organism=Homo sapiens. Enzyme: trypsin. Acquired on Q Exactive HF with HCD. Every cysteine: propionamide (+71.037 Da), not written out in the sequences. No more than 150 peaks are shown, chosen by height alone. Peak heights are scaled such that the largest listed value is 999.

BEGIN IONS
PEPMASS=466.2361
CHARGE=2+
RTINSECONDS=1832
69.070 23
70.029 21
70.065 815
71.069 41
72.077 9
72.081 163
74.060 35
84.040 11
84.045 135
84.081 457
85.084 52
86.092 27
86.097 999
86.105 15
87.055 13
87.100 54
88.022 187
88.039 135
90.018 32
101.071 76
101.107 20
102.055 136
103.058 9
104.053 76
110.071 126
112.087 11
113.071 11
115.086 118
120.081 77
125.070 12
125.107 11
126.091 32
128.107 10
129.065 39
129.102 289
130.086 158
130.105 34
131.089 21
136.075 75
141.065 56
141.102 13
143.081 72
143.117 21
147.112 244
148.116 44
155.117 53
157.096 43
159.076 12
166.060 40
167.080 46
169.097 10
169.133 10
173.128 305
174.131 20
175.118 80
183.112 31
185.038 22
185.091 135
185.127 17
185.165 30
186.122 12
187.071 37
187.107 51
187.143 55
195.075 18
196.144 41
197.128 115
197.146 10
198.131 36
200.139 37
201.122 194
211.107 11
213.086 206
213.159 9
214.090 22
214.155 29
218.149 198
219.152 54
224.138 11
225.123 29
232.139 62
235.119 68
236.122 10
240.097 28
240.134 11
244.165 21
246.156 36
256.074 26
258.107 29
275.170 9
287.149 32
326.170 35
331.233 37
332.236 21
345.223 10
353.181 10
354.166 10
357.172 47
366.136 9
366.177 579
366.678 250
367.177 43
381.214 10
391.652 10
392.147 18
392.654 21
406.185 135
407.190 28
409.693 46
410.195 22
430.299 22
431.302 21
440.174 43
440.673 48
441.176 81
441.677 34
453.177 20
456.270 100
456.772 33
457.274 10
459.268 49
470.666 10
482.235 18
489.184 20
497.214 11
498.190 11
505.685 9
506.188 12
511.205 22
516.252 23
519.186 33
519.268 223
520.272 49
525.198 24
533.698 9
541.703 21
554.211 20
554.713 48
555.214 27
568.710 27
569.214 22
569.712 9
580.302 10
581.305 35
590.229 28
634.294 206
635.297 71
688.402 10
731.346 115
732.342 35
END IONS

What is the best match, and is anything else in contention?
ISPDLCGR - very strong, 99%

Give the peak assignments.
175.118 y1+ +R, 232.139 y2+ +G, 406.185 y3+ +C, 519.268 y4+ +L, 634.294 y5+ +D, 731.346 y6+ +P, 366.177 y6++, 409.693 y7++ +S, 201.122 b2+ +IS, 357.172 y6-H2O++, 183.112 b2-H2O+, 173.128 a2+, 157.096 internal SP-CO, 167.080 internal SP-H2O, 185.091 internal SP, 213.086 internal PD, 326.170 internal PDL, 70.065 imm(P), 86.097 imm(L/I), 88.039 imm(D), 112.087 imm(R-NH3), 71.069 imm(P) 13C, 87.100 imm(L/I) 13C, 174.131 a2+ 13C, 214.090 internal PD 13C, 366.678 y6++ 13C, 367.177 y6++ 13C2, 407.190 y3+ 13C, 410.195 y7++ 13C, 520.272 y4+ 13C, 635.297 y5+ 13C